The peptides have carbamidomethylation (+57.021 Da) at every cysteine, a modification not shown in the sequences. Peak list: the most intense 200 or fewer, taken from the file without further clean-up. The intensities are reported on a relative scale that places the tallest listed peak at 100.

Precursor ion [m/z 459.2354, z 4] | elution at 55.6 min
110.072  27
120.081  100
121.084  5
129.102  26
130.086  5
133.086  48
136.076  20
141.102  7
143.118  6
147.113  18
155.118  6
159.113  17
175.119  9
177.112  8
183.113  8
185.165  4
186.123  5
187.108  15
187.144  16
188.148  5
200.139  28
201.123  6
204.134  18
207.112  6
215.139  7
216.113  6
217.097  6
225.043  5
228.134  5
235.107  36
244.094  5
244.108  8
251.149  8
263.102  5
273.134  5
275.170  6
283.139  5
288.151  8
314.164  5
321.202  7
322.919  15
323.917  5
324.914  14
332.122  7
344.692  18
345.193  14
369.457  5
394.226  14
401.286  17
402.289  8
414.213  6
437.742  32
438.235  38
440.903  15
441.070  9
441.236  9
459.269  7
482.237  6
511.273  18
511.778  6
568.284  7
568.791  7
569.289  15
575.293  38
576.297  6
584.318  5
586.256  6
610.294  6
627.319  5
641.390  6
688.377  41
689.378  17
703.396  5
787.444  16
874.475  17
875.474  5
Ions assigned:
ion	m/z
y1 +K	147.113
y2 +G	204.134
y3 +A	275.170
y4 +Y	438.235
y5 +H	575.293
y5++	288.151
y6 +L	688.377
y6++	344.692
y7 +V	787.444
y7++	394.226
y8 +S	874.475
y8++	437.742
y9++ +F	511.273
y10++ +D	568.791
b2 +NL	228.134
b5 +RDQ	627.319
b5++	314.164
y1-H2O	129.102
y1-NH3	130.086
y2-H2O	186.123
y2-NH3	187.108
b4-NH3	482.237
b5-NH3	610.294
a2	200.139
internal FS-CO	207.112
internal FS-H2O	217.097
internal FS	235.107
internal DQ	244.094
internal LH	251.149
internal DF	263.102
internal LHY	414.213
H immonium	110.072
F immonium	120.081
Y immonium	136.076
F immonium iso1	121.084
y6++ iso1	345.193
y9++ iso1	511.778
y5 iso1	576.297
y6 iso1	689.378
y8 iso1	875.474
Best hit: NLRDQADFSVLHYAGK
Est. probability: 0.99
Modifications: none; Formula: C81H124N24O25; Matched intensity: 67%; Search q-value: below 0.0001; From protein: Myosin-14 (Myh14, Q6URW6); Taxon: Mus musculus; Observed mass: 1832.912 Da; Residues the ladder does not order: N1-L2, R3-Q5

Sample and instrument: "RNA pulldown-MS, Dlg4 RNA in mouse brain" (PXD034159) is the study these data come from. The analysed material came from Mus musculus. Sample conditions: material: brain lysate; extract: RNA pulldown eluate (biotin elution). Proteolysis was carried out with trypsin. Analysis was carried out on Q Exactive HF.